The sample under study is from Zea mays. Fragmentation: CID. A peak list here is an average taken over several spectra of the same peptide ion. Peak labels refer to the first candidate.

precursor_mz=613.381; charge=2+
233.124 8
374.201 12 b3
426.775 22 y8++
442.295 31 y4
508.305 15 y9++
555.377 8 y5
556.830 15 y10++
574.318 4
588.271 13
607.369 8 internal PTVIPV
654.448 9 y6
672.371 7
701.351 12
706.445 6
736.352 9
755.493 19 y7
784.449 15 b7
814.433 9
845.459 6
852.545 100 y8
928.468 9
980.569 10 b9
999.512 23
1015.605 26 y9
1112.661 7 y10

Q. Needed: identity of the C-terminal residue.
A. Lysine [K].

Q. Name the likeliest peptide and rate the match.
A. LPYPTVIPVVK
Chance of being right: 99%